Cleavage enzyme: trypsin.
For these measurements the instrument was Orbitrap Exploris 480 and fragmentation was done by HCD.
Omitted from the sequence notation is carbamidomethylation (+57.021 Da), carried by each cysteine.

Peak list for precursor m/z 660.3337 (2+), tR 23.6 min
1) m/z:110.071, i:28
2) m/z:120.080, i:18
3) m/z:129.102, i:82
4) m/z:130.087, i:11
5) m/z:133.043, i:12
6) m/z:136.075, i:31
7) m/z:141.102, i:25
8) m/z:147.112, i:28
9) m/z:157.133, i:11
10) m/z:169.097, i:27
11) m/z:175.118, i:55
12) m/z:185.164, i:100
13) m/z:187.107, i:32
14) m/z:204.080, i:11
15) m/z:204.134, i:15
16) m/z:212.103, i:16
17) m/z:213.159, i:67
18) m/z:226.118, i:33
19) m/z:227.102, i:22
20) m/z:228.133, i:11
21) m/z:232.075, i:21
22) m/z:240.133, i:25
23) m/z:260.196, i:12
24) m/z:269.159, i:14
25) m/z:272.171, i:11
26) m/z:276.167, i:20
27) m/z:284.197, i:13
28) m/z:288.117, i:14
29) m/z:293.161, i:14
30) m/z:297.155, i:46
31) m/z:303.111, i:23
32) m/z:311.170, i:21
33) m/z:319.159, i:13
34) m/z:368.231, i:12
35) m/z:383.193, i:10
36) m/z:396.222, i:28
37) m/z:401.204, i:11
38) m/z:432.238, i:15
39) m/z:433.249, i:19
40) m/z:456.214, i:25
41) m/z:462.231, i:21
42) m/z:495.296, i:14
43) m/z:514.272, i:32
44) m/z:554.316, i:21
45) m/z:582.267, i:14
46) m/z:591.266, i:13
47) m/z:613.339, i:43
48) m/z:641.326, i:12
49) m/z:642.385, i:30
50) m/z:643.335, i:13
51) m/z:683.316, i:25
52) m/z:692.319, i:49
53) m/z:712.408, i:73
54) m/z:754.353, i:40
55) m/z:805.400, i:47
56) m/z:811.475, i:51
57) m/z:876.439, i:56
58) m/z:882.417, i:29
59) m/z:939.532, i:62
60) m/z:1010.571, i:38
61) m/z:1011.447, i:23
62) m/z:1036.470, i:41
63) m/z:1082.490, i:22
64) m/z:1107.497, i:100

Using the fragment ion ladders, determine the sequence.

The precursor at m/z 660.3337 with charge 2+ has a neutral mass of 1318.653 Da.

y ladder (C-terminus first), start = water + proton (19.018):
y1 175.118: +156.100 = R
y2 276.167: +101.049 = T
y ion 462.231: +186.064 = a gap (could be W, or A + D, or E + G, in either order)
y ion 591.266: +129.035 = E
y ion 692.319: +101.053 = T
y ion 805.400: +113.081 = L/I
y ion 876.439: +71.039 = A
y ion 1036.470: +160.031 = C(+57.02)
y ion 1107.497: +71.027 = A
From the final y ion to the whole peptide (MH+): 212.16 = a gap (could be L/I + V, in either order)

The b ladder begins at 1.007 (a proton) and is read from the N-terminus:
b2 213.159: +212.152 = a gap (could be L/I + V, in either order)
b3 284.197: +71.038 = A

Result: (212.152 Da)ACALTE(186.064 Da)TR, incomplete where a mass is shown. Any L could be I.

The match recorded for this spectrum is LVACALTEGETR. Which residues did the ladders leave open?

- LV: calculated 212.152, observed 212.152
- GE: calculated 186.064, observed 186.064
Its calculated mass is 1318.655 Da, and the precursor gives 1318.653.

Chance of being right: 99%
Ion assignments: imm(C(cam)) (133.043), y1+ (175.118), a2+ (185.164), b2+ (213.159), y2+ (276.167), b3+ (284.197), TEG internal (288.117), ACA internal (303.111), LTEG internal (401.204), y4+ (462.231), y5+ (591.266), y6+ (692.319), y7+ (805.400), y8+ (876.439), y9+ (1036.470), y10+ (1107.497)